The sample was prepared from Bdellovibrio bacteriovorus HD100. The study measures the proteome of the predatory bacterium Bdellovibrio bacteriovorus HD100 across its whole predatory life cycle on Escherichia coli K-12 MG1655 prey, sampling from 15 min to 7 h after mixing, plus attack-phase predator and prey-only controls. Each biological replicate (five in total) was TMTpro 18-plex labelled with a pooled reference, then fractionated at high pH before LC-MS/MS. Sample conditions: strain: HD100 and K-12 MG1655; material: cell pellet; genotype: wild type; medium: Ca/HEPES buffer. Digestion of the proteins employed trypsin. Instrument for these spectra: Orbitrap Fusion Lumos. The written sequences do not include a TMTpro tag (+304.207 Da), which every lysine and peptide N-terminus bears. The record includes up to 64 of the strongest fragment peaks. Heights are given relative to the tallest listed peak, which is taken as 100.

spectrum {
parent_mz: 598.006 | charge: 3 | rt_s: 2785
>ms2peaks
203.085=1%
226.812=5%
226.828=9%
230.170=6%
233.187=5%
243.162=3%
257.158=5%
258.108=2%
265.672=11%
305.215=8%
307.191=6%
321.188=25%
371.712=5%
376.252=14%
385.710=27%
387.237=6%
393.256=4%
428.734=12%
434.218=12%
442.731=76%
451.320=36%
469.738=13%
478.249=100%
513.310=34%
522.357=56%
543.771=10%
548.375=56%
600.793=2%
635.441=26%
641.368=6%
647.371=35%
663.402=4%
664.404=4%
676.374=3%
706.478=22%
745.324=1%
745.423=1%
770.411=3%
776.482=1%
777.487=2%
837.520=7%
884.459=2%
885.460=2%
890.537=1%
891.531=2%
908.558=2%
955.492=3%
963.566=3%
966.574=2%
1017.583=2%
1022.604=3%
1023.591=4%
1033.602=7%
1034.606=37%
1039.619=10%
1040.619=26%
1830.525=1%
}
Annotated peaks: 478.249 [b6^2+], 442.731 [b5^2+], 522.357 [y2], 451.320 [y1], 513.310 [b2], 385.710 [b4^2+], 635.441 [y3], 321.188 [b3^2+], 706.478 [y4], 376.252 [b1], 469.738 [b6-17^2+], 434.218 [b5-17^2+], 543.771 [b7^2+], 305.215 [tag ion], 837.520 [y5], 641.368 [b3], 257.158 [b2^2+], 955.492 [b6], 770.411 [b4], 1022.604 [y7], 908.558 [y6], 891.531 [y6-17], 884.459 [b5], 258.108 [int. QE], 203.085 [int. AM]
Likeliest peptide: AHQENAMAIAK
Confidence in the match: near certain
Elemental formula: C65[13C]14H132N18[15N]4O22S
Theoretical neutral mass: 1790.9958 Da
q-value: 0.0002
Protein match: Cystathionine gamma-lyase (metB, Q6MGX4)
Measured neutral mass: 1790.996 Da